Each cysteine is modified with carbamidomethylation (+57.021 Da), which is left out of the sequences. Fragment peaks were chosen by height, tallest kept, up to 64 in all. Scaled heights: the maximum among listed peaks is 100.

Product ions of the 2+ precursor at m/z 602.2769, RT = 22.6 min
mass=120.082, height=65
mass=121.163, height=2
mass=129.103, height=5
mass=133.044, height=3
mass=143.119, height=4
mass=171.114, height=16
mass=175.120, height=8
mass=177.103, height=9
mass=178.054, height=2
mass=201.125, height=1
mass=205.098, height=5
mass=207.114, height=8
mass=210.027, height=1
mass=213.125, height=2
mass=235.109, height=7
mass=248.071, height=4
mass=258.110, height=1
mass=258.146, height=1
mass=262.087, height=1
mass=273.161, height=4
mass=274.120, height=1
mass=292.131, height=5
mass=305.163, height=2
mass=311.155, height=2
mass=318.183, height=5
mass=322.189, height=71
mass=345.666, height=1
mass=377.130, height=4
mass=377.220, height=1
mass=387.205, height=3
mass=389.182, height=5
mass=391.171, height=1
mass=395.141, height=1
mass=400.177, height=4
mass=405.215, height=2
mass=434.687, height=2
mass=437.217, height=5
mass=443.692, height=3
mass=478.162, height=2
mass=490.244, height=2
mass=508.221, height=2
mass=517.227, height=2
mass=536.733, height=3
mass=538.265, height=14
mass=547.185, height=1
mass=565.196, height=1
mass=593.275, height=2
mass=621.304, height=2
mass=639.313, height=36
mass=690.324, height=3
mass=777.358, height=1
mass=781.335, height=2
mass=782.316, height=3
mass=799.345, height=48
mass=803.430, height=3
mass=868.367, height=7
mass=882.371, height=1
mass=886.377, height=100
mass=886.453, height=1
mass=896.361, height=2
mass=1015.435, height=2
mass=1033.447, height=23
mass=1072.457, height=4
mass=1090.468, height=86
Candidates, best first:
1) IGFSCTTDFR, 99%
Formula: C52H78N14O17S | Theoretical neutral mass: 1202.5390 Da | Error: +0.2 ppm | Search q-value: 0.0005 | Precursor neutral mass: 1202.539 Da | Residues the ladder does not order: none
Fragment assignments: 120.082 -> imm. F; 133.044 -> imm. C(cam); 143.119 -> a2; 171.114 -> b2; 175.120 -> y1; 177.103 -> int(GF-28); 205.098 -> int(GF); 207.114 -> int(FS-28); 235.109 -> int(FS); 248.071 -> int(SC); 262.087 -> int(CT); 274.120 -> int(GFS-18); 292.131 -> int(GFS); 305.163 -> y2-17; 311.155 -> y5-18(2+); 318.183 -> b3; 322.189 -> y2; 377.130 -> int(FSC-18); 377.220 -> a4; 387.205 -> b4-18; 391.171 -> y6-18(2+); 395.141 -> int(FSC); 400.177 -> y6(2+); 405.215 -> b4; 434.687 -> y7-18(2+); 437.217 -> y3; 443.692 -> y7(2+); 478.162 -> int(CTTD); 508.221 -> y8-18(2+); 517.227 -> y8(2+); 536.733 -> y9-18(2+); 538.265 -> y4; 593.275 -> parent-18(2+); 621.304 -> y5-18; 639.313 -> y5; 781.335 -> y6-18; 782.316 -> y6-17; 799.345 -> y6; 868.367 -> y7-18; 882.371 -> b8; 886.377 -> y7; 1015.435 -> y8-18; 1033.447 -> y8; 1072.457 -> y9-18; 1090.468 -> y9

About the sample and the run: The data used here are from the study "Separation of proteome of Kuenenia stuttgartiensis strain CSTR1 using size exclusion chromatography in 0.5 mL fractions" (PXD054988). Species of origin: Candidatus Kuenenia stuttgartensis. Experimental condition: run type: fraction series; strain: CSTR1; material: cell extract; extract: size exclusion fraction F17 (0.5 mL); fraction: F17. Peptides were produced with trypsin as the protease. The measurements used Orbitrap Fusion as the mass spectrometer and HCD for fragmentation.